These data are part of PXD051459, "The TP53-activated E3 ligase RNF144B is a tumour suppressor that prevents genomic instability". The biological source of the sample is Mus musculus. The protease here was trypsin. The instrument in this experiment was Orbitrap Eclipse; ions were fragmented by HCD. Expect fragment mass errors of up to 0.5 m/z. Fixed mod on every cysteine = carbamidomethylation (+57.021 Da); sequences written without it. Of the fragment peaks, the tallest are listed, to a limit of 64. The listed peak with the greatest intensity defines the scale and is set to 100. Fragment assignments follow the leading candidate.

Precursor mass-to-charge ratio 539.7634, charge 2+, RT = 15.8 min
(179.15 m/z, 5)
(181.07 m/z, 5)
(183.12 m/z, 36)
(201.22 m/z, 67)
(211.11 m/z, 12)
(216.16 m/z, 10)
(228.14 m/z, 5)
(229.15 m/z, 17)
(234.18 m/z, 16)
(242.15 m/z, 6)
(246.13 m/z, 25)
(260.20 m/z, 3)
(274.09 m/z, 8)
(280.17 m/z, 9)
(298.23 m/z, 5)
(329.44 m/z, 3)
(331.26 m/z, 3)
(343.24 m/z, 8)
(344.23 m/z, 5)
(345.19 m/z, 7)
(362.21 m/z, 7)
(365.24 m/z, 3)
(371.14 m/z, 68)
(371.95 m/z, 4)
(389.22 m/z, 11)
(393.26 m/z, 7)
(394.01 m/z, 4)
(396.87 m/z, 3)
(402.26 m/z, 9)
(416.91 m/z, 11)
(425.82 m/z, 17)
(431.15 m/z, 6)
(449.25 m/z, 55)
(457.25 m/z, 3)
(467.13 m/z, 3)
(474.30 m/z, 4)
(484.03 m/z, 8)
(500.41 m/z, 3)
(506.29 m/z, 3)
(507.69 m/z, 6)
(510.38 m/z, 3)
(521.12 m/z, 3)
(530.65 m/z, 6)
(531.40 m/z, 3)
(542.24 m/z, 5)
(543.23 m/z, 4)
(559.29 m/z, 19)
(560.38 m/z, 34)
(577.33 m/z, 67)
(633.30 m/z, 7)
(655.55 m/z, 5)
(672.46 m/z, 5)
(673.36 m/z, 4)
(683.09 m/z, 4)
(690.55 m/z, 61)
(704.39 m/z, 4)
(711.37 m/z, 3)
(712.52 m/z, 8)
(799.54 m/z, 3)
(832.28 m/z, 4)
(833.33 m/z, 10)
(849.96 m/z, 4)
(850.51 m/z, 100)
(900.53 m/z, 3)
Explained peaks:
234.18,y2+
362.21,y3+
449.25,y4+
577.33,y5+
690.55,y6+
850.51,y7+
425.82,y7++
229.15,b2+
389.22,b3+
345.19,y3-NH3+
559.29,y5-H2O+
280.17,y5-H2O++
672.46,y6-H2O+
833.33,y7-NH3+
416.91,y7-H2O++
211.11,b2-H2O+
371.14,b3-H2O+
201.22,a2+
474.30,a4+
216.16,y2-H2O+ or y4-H2O++
371.95,b3-H2O+ isotope
Best hit: EVCLQSQSK
Assignment confidence: very strong
PTMs: only the fixed ones
Chemical formula: C43H75N13O17S
Monoisotopic mass: 1077.5125 Da
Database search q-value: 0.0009
Protein's organism: Mus musculus
Observed mass: 1077.512 Da
Residues whose order the peaks leave open: E1-V2, S8-K9